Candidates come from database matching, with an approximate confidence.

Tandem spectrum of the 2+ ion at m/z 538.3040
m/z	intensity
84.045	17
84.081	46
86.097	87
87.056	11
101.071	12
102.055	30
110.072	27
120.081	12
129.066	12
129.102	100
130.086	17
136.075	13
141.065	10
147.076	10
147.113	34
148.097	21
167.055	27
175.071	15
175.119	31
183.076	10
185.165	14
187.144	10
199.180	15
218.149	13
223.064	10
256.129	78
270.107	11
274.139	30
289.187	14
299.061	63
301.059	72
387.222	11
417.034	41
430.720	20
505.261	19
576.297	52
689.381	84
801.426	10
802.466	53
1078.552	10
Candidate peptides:
  SSVILASEAAK, probability 99%
Mods: none; Molecular formula: C46H82N12O17; Precursor error: +1.3 ppm; Intensity explained: 61%; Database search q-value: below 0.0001; Observed mass: 1074.593 Da
Peak labels:
84.045	17	immonium E-H2O
84.081	46	immonium K-NH3
86.097	87	immonium L/I
87.056	11	unassigned
101.071	12	unassigned
102.055	30	immonium E
110.072	27	unassigned
120.081	12	unassigned
129.066	12	unassigned
129.102	100	y1-H2O
130.086	17	y1-NH3
136.075	13	unassigned
141.065	10	unassigned
147.076	10	a2
147.113	34	y1
148.097	21	unassigned
167.055	27	unassigned
175.071	15	b2
175.119	31	unassigned
183.076	10	unassigned
185.165	14	unassigned
187.144	10	unassigned
199.180	15	unassigned
218.149	13	y2
223.064	10	unassigned
256.129	78	b3-H2O
270.107	11	unassigned
274.139	30	b3
289.187	14	y3
299.061	63	unassigned
301.059	72	unassigned
387.222	11	b4
417.034	41	unassigned
430.720	20	unassigned
505.261	19	y5
576.297	52	y6
689.381	84	y7
801.426	10	unassigned
802.466	53	y8
1078.552	10	unassigned

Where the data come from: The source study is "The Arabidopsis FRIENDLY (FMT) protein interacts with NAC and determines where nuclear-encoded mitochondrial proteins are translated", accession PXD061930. The sample was obtained from Arabidopsis thaliana. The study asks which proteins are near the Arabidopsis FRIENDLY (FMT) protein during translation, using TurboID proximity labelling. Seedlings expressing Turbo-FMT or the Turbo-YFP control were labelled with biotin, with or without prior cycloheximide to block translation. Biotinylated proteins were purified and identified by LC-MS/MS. Sample details: material: seedlings; time: 8 days growth, 6 h biotin labelling; medium: liquid medium; extract: streptavidin-purified biotinylated proteins, on-bead trypsin digest. Digestion of the proteins employed trypsin. Run on Q Exactive Plus.